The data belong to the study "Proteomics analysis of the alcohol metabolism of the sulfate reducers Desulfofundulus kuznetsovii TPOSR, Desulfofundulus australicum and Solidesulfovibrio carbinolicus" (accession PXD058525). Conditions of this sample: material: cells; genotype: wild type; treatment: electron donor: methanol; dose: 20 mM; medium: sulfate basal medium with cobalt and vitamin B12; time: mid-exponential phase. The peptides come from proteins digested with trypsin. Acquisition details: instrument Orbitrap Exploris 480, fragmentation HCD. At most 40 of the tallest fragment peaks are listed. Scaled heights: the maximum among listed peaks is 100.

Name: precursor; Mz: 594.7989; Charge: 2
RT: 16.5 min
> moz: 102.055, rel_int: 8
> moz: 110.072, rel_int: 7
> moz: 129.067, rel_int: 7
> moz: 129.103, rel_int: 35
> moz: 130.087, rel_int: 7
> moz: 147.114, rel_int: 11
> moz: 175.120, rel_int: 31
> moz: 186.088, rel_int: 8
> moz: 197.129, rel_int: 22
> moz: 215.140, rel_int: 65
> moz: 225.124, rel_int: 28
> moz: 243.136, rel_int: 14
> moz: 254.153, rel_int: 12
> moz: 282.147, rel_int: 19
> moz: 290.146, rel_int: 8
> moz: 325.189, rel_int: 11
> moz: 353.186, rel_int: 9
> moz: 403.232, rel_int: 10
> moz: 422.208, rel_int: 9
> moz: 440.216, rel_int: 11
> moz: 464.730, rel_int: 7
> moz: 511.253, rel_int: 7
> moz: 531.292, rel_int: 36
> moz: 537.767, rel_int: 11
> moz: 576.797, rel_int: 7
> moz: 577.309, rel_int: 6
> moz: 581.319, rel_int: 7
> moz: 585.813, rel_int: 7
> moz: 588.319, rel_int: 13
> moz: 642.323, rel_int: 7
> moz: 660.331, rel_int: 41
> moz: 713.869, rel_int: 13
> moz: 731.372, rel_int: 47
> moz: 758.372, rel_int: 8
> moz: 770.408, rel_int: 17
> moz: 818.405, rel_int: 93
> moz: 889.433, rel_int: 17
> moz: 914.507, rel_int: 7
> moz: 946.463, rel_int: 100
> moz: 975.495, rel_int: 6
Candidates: {"ELGASAEQIDR": "99%"}
Modifications: none
Molecular formula: C48H81N15O20
Monoisotopic mass: 1187.5782 Da
Mass error: +4.2 ppm
Protein: Sodium:proton exchanger (C3Y92_12835, A0A4P6HLI0)
Protein positions: 544-554
Interpreted peaks:
> moz: 102.055, rel_int: 8, ion: a(1)
> moz: 110.072, rel_int: 7, ion: ?
> moz: 129.067, rel_int: 7, ion: internal GA
> moz: 129.103, rel_int: 35, ion: ?
> moz: 130.087, rel_int: 7, ion: ?
> moz: 147.114, rel_int: 11, ion: ?
> moz: 175.120, rel_int: 31, ion: y(1)
> moz: 186.088, rel_int: 8, ion: ?
> moz: 197.129, rel_int: 22, ion: ?
> moz: 215.140, rel_int: 65, ion: a(2)
> moz: 225.124, rel_int: 28, ion: b(2)-H2O
> moz: 243.136, rel_int: 14, ion: b(2)
> moz: 254.153, rel_int: 12, ion: ?
> moz: 282.147, rel_int: 19, ion: b(3)-H2O
> moz: 290.146, rel_int: 8, ion: y(2)
> moz: 325.189, rel_int: 11, ion: ?
> moz: 353.186, rel_int: 9, ion: b(4)-H2O
> moz: 403.232, rel_int: 10, ion: y(3)
> moz: 422.208, rel_int: 9, ion: ?
> moz: 440.216, rel_int: 11, ion: b(5)-H2O
> moz: 464.730, rel_int: 7, ion: y(9)-H2O²⁺
> moz: 511.253, rel_int: 7, ion: b(6)-H2O
> moz: 531.292, rel_int: 36, ion: y(4)
> moz: 537.767, rel_int: 11, ion: ?
> moz: 576.797, rel_int: 7, ion: ?
> moz: 577.309, rel_int: 6, ion: ?
> moz: 581.319, rel_int: 7, ion: ?
> moz: 585.813, rel_int: 7, ion: ?
> moz: 588.319, rel_int: 13, ion: ?
> moz: 642.323, rel_int: 7, ion: y(5)-H2O
> moz: 660.331, rel_int: 41, ion: y(5)
> moz: 713.869, rel_int: 13, ion: ?
> moz: 731.372, rel_int: 47, ion: y(6)
> moz: 758.372, rel_int: 8, ion: ?
> moz: 770.408, rel_int: 17, ion: ?
> moz: 818.405, rel_int: 93, ion: y(7)
> moz: 889.433, rel_int: 17, ion: ?
> moz: 914.507, rel_int: 7, ion: ?
> moz: 946.463, rel_int: 100, ion: y(9)
> moz: 975.495, rel_int: 6, ion: ?